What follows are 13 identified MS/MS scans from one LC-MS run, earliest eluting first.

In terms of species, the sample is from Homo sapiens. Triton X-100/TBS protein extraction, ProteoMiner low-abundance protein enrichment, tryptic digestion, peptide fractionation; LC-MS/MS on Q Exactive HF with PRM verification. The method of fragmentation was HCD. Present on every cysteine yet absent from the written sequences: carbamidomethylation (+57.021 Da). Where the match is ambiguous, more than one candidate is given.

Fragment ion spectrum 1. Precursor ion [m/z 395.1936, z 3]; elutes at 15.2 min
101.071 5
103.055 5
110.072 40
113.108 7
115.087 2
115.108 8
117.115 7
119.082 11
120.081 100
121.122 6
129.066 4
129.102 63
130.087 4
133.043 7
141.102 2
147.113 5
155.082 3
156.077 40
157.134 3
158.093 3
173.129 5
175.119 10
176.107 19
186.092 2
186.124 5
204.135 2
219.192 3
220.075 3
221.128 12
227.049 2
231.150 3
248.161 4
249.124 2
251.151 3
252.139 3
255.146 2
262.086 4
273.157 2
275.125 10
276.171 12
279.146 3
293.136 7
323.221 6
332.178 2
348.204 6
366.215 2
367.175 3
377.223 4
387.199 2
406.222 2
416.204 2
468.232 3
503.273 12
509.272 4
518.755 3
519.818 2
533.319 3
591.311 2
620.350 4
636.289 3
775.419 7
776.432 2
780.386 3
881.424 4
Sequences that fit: {"FTCSGKPIHH": "99%"}
Error: -1.2 ppm
Cleavages seen: 7 of 9
Protein's organism: Homo sapiens
Order not shown by the fragments: S4-K6
Marked peaks:
  156.077 y1+
  293.136 y2+
  406.222 y3+
  503.273 y4+
  252.139 y4++
  775.419 y7+
  468.232 y8++
  518.755 y9++
  249.124 b2+
  275.125 y2-H2O+
  221.128 a2+
  186.124 internal-GK
  251.151 internal-IH
  255.146 internal-SGK-H2O
  262.086 internal-TC
  273.157 internal-SGK
  348.204 internal-PIH
  110.072 imm H
  120.081 imm F
  133.043 imm C(cam)

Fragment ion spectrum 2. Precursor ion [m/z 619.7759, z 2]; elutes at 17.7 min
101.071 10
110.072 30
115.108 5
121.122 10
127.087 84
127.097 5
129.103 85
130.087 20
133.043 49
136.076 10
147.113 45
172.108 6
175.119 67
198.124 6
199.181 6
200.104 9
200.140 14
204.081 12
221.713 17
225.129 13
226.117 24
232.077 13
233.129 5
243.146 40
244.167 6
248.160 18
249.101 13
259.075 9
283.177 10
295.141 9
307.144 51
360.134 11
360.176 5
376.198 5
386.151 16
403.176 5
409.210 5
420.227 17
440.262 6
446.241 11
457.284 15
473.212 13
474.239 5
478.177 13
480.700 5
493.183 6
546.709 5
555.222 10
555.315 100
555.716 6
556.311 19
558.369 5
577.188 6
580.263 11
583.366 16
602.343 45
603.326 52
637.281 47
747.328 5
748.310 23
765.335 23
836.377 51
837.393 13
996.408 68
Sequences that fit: {"[Carbamyl]-AKCAQGCICK": "99%"}
Error: +0.5 ppm
Cleavages seen: 8 of 9
Order not shown by the fragments: A1-K2
Marked peaks:
  147.113 y1+
  307.144 y2+
  420.227 y3+
  580.263 y4+
  637.281 y5+
  765.335 y6+
  836.377 y7+
  996.408 y8+
  243.146 b2+
  403.176 b3+
  129.103 y1-H2O+
  130.087 y1-NH3+
  748.310 y6-NH3+
  226.117 b2-NH3+
  386.151 b3-NH3+
  360.134 internal-CAQ
  101.071 imm Q
  133.043 imm C(cam)

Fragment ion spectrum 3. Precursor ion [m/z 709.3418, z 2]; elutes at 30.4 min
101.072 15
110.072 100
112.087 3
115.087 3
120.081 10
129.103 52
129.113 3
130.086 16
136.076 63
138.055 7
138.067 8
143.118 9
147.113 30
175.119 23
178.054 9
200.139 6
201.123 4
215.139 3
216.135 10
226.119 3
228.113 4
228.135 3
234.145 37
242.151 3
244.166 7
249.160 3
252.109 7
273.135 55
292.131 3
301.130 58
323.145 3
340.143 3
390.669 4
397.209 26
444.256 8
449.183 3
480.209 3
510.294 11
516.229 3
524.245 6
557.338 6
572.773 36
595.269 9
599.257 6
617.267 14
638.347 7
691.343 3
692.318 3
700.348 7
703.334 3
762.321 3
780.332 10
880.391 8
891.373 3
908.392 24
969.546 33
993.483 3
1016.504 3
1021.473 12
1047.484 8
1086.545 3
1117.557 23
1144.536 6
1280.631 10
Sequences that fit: {"HYTNTYQIYSK": "99%"}
Error: +1.2 ppm
Cleavages seen: 10 of 10
Protein's organism: Homo sapiens
Order not shown by the fragments: none
Marked peaks:
  147.113 y1+
  234.145 y2+
  397.209 y3+
  510.294 y4+
  638.347 y5+
  1016.504 y8+
  1117.557 y9+
  1280.631 y10+
  301.130 b2+
  516.229 b4+
  617.267 b5+
  780.332 b6+
  390.669 b6++
  908.392 b7+
  1021.473 b8+
  129.103 y1-H2O+
  130.086 y1-NH3+
  216.135 y2-H2O+
  599.257 b5-H2O+
  762.321 b6-H2O+
  891.373 b7-NH3+
  273.135 a2+
  880.391 a7+
  993.483 a8+
  700.348 parent-H2O++
  242.151 internal-QI
  292.131 internal-YQ
  480.209 internal-YTNT
  101.072 imm Q
  110.072 imm H
  136.076 imm Y

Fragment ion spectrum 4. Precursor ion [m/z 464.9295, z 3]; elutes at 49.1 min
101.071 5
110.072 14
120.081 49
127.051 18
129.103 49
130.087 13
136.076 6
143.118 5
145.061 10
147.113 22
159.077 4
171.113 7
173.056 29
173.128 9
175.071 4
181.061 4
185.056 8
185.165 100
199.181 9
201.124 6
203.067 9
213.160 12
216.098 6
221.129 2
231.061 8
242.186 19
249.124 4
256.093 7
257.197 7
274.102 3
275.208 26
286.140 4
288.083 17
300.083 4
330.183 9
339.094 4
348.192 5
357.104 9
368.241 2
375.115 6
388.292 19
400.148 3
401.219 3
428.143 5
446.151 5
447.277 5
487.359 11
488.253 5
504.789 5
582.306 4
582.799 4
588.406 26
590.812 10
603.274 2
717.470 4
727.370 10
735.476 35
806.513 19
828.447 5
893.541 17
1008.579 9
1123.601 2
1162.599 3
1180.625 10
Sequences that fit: {"VIGDDSAFTVLKK": "99%"}
Error: +0.5 ppm
Cleavages seen: 11 of 12
Protein's organism: Homo sapiens
Order not shown by the fragments: V1-I2
Marked peaks:
  147.113 y1+
  275.208 y2+
  388.292 y3+
  487.359 y4+
  588.406 y5+
  735.476 y6+
  368.241 y6++
  806.513 y7+
  893.541 y8+
  447.277 y8++
  1008.579 y9+
  504.789 y9++
  1123.601 y10+
  1180.625 y11+
  590.812 y11++
  213.160 b2+
  129.103 y1-H2O+
  130.087 y1-NH3+
  257.197 y2-H2O+
  717.470 y6-H2O+
  1162.599 y11-H2O+
  582.306 y11-NH3++
  185.165 a2+
  242.186 a3+
  143.118 internal-IG-CO
  145.061 internal-GD-CO
  159.077 internal-SA
  171.113 internal-IG
  173.056 internal-GD
  173.128 internal-TV-CO
  175.071 internal-DS-CO
  185.056 internal-DS-H2O
  201.124 internal-TV
  203.067 internal-DS
  221.129 internal-FT-CO
  231.061 internal-DD
  249.124 internal-FT
  256.093 internal-DSA-H2O
  274.102 internal-DSA
  286.140 internal-IGD
  288.083 internal-GDD
  330.183 internal-FTV-H2O
  348.192 internal-FTV
  375.115 internal-GDDS
  120.081 imm F

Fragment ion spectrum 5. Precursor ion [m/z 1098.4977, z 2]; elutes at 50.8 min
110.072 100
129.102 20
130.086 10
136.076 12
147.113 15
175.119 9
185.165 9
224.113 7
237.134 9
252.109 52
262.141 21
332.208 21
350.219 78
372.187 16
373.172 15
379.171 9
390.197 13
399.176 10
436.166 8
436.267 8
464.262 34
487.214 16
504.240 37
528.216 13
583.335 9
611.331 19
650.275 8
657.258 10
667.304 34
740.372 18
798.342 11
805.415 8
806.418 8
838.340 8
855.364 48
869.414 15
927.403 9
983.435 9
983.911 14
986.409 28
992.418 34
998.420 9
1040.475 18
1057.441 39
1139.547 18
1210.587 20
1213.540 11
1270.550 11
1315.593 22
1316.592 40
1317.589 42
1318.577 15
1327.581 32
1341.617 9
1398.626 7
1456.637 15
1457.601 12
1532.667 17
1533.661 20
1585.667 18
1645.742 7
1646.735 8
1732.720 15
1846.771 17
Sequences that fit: {"LVHNFEEGGGVAMGMYNQDK": "99%"}
Error: +1.5 ppm
Cleavages seen: 18 of 19
Protein's organism: Homo sapiens
Order not shown by the fragments: L1-V2
Marked peaks:
  147.113 y1+
  262.141 y2+
  390.197 y3+
  504.240 y4+
  667.304 y5+
  798.342 y6+
  855.364 y7+
  986.409 y8+
  1057.441 y9+
  1213.540 y11+
  1270.550 y12+
  1327.581 y13+
  1456.637 y14+
  1585.667 y15+
  1732.720 y16+
  1846.771 y17+
  992.418 y18++
  350.219 b3+
  464.262 b4+
  611.331 b5+
  740.372 b6+
  869.414 b7+
  1040.475 b10+
  1139.547 b11+
  1210.587 b12+
  1341.617 b13+
  1398.626 b14+
  129.102 y1-H2O+
  130.086 y1-NH3+
  372.187 y3-H2O+
  373.172 y3-NH3+
  487.214 y4-NH3+
  650.275 y5-NH3+
  838.340 y7-NH3+
  983.911 y18-NH3++
  332.208 b3-H2O+
  185.165 a2+
  436.267 a4+
  583.335 a5+
  224.113 internal-HN-CO
  237.134 internal-VH
  252.109 internal-HN
  399.176 internal-HNF
  528.216 internal-HNFE
  110.072 imm H
  136.076 imm Y

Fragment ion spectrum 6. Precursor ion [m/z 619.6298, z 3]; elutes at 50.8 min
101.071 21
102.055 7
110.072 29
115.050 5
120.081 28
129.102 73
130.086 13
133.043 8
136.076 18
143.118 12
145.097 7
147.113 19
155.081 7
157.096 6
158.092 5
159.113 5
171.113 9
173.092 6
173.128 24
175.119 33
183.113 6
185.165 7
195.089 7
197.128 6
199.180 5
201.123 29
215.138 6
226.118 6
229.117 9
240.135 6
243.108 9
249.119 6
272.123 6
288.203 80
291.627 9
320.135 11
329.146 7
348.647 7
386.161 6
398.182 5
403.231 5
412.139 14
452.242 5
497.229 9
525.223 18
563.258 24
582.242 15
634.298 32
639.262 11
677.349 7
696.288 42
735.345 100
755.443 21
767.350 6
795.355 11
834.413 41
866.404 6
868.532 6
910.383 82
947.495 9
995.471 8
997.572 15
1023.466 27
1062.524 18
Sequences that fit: {"HGGCIGGGVDLVTACDIR": "99%"}
Error: +0.4 ppm
Cleavages seen: 15 of 17
Protein's organism: Homo sapiens
Order not shown by the fragments: H1-G2, G3-C4
Marked peaks:
  175.119 y1+
  288.203 y2+
  403.231 y3+
  563.258 y4+
  634.298 y5+
  735.345 y6+
  834.413 y7+
  947.495 y8+
  1062.524 y9+
  195.089 b2+
  412.139 b4+
  525.223 b5+
  582.242 b6+
  291.627 b6++
  639.262 b7+
  320.135 b7++
  696.288 b8+
  348.647 b8++
  795.355 b9+
  398.182 b9++
  910.383 b10+
  1023.466 b11+
  158.092 y1-NH3+
  497.229 a5+
  995.471 a11+
  115.050 internal-GG
  129.102 internal-GV-CO
  143.118 internal-IG-CO
  145.097 internal-TA-CO
  155.081 internal-TA-H2O
  157.096 internal-GV
  171.113 internal-IG
  173.092 internal-TA
  173.128 internal-VT-CO
  183.113 internal-VT-H2O
  201.123 internal-VT
  229.117 internal-DL
  272.123 internal-GVD
  329.146 internal-GGVD
  110.072 imm H
  133.043 imm C(cam)

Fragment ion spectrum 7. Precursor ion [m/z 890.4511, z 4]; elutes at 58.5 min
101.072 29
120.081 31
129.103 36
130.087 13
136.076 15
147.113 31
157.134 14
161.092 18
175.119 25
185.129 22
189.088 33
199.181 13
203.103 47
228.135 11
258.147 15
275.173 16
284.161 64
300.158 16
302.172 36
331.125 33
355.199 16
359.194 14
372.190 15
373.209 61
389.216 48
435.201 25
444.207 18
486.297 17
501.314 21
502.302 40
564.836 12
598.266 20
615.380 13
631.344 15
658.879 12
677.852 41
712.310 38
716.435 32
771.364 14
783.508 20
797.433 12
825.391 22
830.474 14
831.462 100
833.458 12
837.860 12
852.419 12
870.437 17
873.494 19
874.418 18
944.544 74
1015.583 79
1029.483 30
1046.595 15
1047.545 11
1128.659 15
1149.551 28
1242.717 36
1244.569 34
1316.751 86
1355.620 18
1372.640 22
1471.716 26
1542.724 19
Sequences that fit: {"QVVTEKEFLSRSDQLQQAVQSQGFINYCQK": "90%"}
Error: +5.1 ppm
Cleavages seen: 12 of 29
Protein's organism: Homo sapiens
Order not shown by the fragments: Q1-V2, V3-Q17, S21-Q22, G23-F24
Marked peaks:
  147.113 y1+
  275.173 y2+
  435.201 y3+
  598.266 y4+
  712.310 y5+
  825.391 y6+
  1029.483 y8+
  1244.569 y10+
  1372.640 y11+
  1471.716 y12+
  1542.724 y13+
  228.135 b2+
  129.103 y1-H2O+
  130.087 y1-NH3+
  258.147 y2-NH3+
  1355.620 y11-NH3+
  101.072 a1+
  331.125 internal-SDQ
  359.194 internal-TEK
  444.207 internal-SDQL
  120.081 imm F
  136.076 imm Y

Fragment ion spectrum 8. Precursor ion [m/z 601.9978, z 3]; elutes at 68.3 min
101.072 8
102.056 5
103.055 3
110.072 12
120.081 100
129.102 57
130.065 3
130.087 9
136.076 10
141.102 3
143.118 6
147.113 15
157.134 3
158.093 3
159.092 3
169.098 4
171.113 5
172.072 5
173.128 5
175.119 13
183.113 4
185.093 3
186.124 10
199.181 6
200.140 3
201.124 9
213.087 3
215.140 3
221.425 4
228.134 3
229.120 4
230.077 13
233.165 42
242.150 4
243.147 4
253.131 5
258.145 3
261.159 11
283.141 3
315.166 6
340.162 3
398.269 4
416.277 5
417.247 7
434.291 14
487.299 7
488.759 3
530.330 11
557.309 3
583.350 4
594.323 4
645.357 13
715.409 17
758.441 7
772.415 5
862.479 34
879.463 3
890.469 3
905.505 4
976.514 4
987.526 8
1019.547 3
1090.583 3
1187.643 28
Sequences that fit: {"FLNGGKPANFLDLGGGVK": "99%"}
Error: +2.0 ppm
Cleavages seen: 10 of 17
Protein's organism: Homo sapiens
Order not shown by the fragments: F1-L2, N3-K6, G14-V17
Marked peaks:
  147.113 y1+
  417.247 y5+
  530.330 y6+
  645.357 y7+
  758.441 y8+
  905.505 y9+
  1019.547 y10+
  1090.583 y11+
  1187.643 y12+
  594.323 y12++
  772.415 y16++
  261.159 b2+
  129.102 y1-H2O+
  130.087 y1-NH3+
  243.147 b2-H2O+
  233.165 a2+
  141.102 internal-PA-CO
  143.118 internal-LG-CO
  169.098 internal-PA
  171.113 internal-LG
  172.072 internal-NG
  186.124 internal-GK
  200.140 internal-LN-CO
  201.124 internal-LD-CO
  228.134 internal-LN
  229.120 internal-LD
  283.141 internal-PAN
  120.081 imm F

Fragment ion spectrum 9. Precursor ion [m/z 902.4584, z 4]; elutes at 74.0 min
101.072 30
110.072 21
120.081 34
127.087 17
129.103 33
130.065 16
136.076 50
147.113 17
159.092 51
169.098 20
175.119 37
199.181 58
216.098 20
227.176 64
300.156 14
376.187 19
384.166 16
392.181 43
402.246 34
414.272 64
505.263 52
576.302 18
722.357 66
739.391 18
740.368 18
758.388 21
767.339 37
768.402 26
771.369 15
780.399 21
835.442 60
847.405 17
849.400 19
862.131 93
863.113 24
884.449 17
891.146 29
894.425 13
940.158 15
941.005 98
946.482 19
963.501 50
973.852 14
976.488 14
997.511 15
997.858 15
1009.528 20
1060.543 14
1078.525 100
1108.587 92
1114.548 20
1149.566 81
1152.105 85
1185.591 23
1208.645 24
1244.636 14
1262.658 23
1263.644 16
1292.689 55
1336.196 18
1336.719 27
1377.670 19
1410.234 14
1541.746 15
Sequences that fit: {"WSQNTATFSPAISPTHPGEGLVLRPLCTADLNR": "90%"}
Error: -0.1 ppm
Cleavages seen: 13 of 32
Protein's organism: Homo sapiens
Order not shown by the fragments: W1-T5, P10-A11, P14-T15, P17-L26, C27-D30, L31-N32
Marked peaks:
  175.119 y1+
  402.246 y3+
  849.400 y7+
  941.005 y17++
  1009.528 y18++
  1108.587 y20++
  739.391 y20+++
  1152.105 y21++
  768.402 y21+++
  1208.645 y22++
  1292.689 y24++
  862.131 y24+++
  1336.196 y25++
  891.146 y25+++
  940.158 y26+++
  973.852 y27+++
  997.511 y28+++
  384.166 b3-H2O+
  300.156 internal-EGL
  101.072 imm Q
  110.072 imm H
  120.081 imm F
  159.092 imm W

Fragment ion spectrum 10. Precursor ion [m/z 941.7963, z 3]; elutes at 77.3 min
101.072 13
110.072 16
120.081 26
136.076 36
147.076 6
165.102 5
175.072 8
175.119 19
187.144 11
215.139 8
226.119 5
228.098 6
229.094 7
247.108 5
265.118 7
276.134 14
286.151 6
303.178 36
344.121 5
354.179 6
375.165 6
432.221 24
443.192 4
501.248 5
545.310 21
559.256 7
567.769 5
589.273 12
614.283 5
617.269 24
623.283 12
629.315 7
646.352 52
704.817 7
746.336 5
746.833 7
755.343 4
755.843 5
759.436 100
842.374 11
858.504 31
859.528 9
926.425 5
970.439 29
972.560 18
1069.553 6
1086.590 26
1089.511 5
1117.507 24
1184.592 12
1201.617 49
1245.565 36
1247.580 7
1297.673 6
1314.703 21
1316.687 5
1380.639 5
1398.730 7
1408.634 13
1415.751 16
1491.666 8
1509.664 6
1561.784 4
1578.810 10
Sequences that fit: {"SSASFHPQQFQYTLDNNVLTLEQR": "99%"}
Error: +1.7 ppm
Cleavages seen: 18 of 23
Protein's organism: Homo sapiens
Order not shown by the fragments: A3-H6, P7-Q8
Marked peaks:
  175.119 y1+
  303.178 y2+
  432.221 y3+
  545.310 y4+
  646.352 y5+
  759.436 y6+
  858.504 y7+
  1086.590 y9+
  1201.617 y10+
  1314.703 y11+
  1415.751 y12+
  1578.810 y13+
  175.072 b2+
  617.269 b6+
  842.374 b8+
  970.439 b9+
  1117.507 b10+
  559.256 b10++
  1245.565 b11+
  623.283 b11++
  1408.634 b12+
  704.817 b12++
  1509.664 b13+
  755.343 b13++
  926.425 b16++
  1089.511 b19++
  286.151 y2-NH3+
  1069.553 y9-NH3+
  1184.592 y10-NH3+
  1297.673 y11-NH3+
  1398.730 y12-NH3+
  1561.784 y13-NH3+
  228.098 b3-H2O+
  614.283 b11-H2O++
  1491.666 b13-H2O+
  746.336 b13-H2O++
  746.833 b13-NH3++
  147.076 a2+
  589.273 a6+
  1380.639 a12+
  187.144 internal-TL-CO
  215.139 internal-TL
  226.119 internal-PQ
  229.094 internal-NN
  247.108 internal-YT-H2O
  265.118 internal-YT
  276.134 internal-QF
  344.121 internal-DNN
  354.179 internal-PQQ
  501.248 internal-PQQF
  101.072 imm Q
  110.072 imm H
  120.081 imm F
  136.076 imm Y
  755.843 b13++ isotope

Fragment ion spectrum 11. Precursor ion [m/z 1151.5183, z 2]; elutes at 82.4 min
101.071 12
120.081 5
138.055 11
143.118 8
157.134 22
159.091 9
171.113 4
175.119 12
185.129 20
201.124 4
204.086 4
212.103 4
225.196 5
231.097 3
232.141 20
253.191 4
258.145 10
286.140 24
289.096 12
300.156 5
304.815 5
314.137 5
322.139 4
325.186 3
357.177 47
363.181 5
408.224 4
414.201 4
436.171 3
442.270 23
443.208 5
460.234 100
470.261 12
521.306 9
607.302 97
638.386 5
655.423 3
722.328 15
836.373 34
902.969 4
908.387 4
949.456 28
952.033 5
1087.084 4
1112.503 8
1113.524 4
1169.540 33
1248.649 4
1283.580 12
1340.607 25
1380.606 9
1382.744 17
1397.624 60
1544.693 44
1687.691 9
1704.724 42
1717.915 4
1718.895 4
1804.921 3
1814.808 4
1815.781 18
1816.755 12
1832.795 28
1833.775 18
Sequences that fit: {"ALDGIQCFGGNGYINDFPMGR": "99%"}
Error: -3.7 ppm
Cleavages seen: 18 of 20
Protein's organism: Homo sapiens
Order not shown by the fragments: A1-L2, G12-Y13
Marked peaks:
  175.119 y1+
  232.141 y2+
  363.181 y3+
  460.234 y4+
  607.302 y5+
  722.328 y6+
  836.373 y7+
  949.456 y8+
  1169.540 y10+
  1283.580 y11+
  1340.607 y12+
  1397.624 y13+
  1544.693 y14+
  1704.724 y15+
  1832.795 y16+
  185.129 b2+
  300.156 b3+
  357.177 b4+
  470.261 b5+
  443.208 y4-NH3+
  1380.606 y13-NH3+
  1687.691 y15-NH3+
  908.387 y16-NH3++
  157.134 a2+
  143.118 internal-GI-CO
  171.113 internal-GI
  286.140 internal-LDG
  289.096 internal-QC
  414.201 internal-DGIQ
  101.071 imm Q
  120.081 imm F

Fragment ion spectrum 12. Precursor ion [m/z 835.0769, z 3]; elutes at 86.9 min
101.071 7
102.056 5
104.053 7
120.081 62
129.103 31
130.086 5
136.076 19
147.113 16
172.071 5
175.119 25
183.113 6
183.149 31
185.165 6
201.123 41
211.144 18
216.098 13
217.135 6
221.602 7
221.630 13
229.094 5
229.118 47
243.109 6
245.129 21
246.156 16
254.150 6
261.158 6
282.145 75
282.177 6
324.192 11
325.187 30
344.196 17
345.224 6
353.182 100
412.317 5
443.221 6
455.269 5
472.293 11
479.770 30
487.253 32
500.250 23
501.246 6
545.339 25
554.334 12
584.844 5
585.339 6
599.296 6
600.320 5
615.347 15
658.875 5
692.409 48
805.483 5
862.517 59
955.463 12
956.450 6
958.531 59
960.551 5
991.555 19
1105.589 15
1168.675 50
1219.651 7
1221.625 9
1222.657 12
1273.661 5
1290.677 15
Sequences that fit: {"EVISQSYSSTMANNEGLFSLVAR": "99%"}
Error: +1.1 ppm
Cleavages seen: 12 of 22
Protein's organism: Homo sapiens
Order not shown by the fragments: E1-V2, I3-M11, S19-L20
Marked peaks:
  175.119 y1+
  246.156 y2+
  345.224 y3+
  545.339 y5+
  692.409 y6+
  805.483 y7+
  862.517 y8+
  991.555 y9+
  1105.589 y10+
  1219.651 y11+
  1290.677 y12+
  229.118 b2+
  1273.661 y12-NH3+
  324.192 b3-H2O+
  102.056 a1+
  201.123 a2+
  101.071 imm Q
  104.053 imm M
  120.081 imm F
  136.076 imm Y

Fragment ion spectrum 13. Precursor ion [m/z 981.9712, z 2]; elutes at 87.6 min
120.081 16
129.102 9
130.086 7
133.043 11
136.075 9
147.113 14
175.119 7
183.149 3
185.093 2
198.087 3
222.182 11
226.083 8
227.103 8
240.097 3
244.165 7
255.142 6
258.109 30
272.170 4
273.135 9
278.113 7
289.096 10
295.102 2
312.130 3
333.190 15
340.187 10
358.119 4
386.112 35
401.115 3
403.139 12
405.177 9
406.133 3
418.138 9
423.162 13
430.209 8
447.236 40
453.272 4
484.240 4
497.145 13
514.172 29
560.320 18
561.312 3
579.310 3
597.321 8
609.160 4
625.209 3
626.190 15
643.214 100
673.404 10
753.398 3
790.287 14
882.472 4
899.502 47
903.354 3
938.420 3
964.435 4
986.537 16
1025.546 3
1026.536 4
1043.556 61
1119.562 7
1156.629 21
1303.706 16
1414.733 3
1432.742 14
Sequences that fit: {"QNCQEFLGSPELINWK": "99%"}
Error: -1.4 ppm
Cleavages seen: 12 of 15
Protein's organism: Homo sapiens
Order not shown by the fragments: Q1-C3, P10-E11
Marked peaks:
  147.113 y1+
  333.190 y2+
  447.236 y3+
  560.320 y4+
  673.404 y5+
  899.502 y7+
  986.537 y8+
  1043.556 y9+
  1156.629 y10+
  1303.706 y11+
  1432.742 y12+
  403.139 b3+
  129.102 y1-H2O+
  130.086 y1-NH3+
  430.209 y3-NH3+
  882.472 y7-NH3+
  1025.546 y9-H2O+
  1026.536 y9-NH3+
  1414.733 y12-H2O+
  226.083 b2-NH3+
  386.112 b3-NH3+
  514.172 b4-NH3+
  643.214 b5-NH3+
  790.287 b6-NH3+
  903.354 b7-NH3+
  185.093 internal-SP
  227.103 internal-PE
  240.097 internal-QE-H2O
  258.109 internal-QE
  289.096 internal-CQ
  340.187 internal-PEL
  405.177 internal-QEF
  418.138 internal-CQE
  453.272 internal-PELI
  753.398 internal-PELINW
  120.081 imm F
  133.043 imm C(cam)